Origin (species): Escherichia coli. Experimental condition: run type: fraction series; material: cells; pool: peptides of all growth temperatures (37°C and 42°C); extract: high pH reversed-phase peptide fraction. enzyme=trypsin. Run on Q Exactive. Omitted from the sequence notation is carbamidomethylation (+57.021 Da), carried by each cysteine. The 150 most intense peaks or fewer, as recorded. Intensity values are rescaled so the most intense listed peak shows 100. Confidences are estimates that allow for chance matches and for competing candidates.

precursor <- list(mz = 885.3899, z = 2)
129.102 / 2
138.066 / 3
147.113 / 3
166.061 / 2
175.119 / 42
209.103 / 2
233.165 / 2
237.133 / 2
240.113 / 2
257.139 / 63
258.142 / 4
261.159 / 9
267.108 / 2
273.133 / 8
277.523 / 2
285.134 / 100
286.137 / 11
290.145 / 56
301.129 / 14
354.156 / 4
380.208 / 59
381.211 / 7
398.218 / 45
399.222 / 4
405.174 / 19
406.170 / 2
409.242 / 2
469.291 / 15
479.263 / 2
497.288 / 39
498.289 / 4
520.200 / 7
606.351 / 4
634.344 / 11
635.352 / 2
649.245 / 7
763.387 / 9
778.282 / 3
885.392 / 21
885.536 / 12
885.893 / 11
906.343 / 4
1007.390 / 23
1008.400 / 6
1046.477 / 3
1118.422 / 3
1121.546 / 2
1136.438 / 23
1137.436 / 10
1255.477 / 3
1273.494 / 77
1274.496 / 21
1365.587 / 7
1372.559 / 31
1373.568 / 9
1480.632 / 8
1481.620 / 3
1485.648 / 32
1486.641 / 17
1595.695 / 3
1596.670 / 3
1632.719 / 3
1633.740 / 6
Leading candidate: HFLVHETQEEDDDR
Confidence: confident, 99%
Modifications: none
Chemical formula: C74H108N22O29
Monoisotopic mass: 1768.7653 Da
Cleavages seen: 13 of 13
Protein match: 2,7-anhydro-N-acetylneuraminate hydratase (nanY, P39353)
Position in protein: 268-281
Organism: Escherichia coli
What each peak is: y1 = 175.12 | int FL-CO = 233.17 | int VH = 237.13 | a2 = 257.14 | a2 isotope = 258.14 | int FL = 261.16 | int HE = 267.11 | b2 = 285.13 | b2 isotope = 286.14 | y2 = 290.15 | b3-H2O = 380.21 | b3-H2O isotope = 381.21 | b3 = 398.22 | b3 isotope = 399.22 | y3 = 405.17 | a4 = 469.29 | int LVHE = 479.26 | b4 = 497.29 | b4 isotope = 498.29 | y4 = 520.20 | a5 = 606.35 | b5 = 634.34 | b5 isotope = 635.35 | y5 = 649.25 | b6 = 763.39 | y6 = 778.28 | parent^2 = 885.39 | parent^2 isotope = 885.89 | y7 = 906.34 | y8 = 1007.39 | y8 isotope = 1008.40 | y9-H2O = 1118.42 | b9 = 1121.55 | y9 = 1136.44 | y9 isotope = 1137.44 | y10-H2O = 1255.48 | y10 = 1273.49 | y10 isotope = 1274.50 | y11 = 1372.56 | y11 isotope = 1373.57 | b12 = 1480.63 | y12 = 1485.65 | y12 isotope = 1486.64 | y13 = 1632.72